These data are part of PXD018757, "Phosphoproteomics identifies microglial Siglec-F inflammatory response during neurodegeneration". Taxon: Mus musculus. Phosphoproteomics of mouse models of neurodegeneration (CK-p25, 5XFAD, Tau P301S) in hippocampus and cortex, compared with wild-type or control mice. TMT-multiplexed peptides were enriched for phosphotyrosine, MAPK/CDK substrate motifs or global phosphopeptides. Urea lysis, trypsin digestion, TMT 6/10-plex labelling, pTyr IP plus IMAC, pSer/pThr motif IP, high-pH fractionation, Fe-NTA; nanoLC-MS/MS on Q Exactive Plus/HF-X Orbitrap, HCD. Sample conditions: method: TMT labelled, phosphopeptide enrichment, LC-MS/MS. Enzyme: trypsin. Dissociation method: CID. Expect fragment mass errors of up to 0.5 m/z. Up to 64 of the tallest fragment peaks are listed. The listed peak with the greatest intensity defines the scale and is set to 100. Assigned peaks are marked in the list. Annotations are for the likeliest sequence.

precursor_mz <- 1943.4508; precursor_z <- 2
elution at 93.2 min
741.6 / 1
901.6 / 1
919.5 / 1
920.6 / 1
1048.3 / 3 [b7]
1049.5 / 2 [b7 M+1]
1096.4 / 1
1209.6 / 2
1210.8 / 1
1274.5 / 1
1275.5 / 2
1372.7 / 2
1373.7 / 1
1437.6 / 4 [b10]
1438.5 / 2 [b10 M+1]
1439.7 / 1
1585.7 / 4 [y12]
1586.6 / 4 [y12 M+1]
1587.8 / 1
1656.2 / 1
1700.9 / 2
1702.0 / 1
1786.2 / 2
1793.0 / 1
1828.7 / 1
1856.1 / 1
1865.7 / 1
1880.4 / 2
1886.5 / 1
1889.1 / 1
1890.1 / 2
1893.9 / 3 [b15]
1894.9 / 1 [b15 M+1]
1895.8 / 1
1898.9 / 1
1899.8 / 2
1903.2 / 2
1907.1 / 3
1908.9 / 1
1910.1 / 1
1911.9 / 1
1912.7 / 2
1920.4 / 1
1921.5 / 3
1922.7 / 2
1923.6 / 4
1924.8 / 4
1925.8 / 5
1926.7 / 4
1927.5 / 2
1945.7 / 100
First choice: (+229.16)-SPLTIC(+57.02)FPEYPGSNTYEDAAAYIQTQFESK(+229.16) (probable, 90%)
Explained intensity: 11%; Order not fixed by the main ion series: S1-F7, P8-Y10, P11-T15, Y16-D18, A19-K30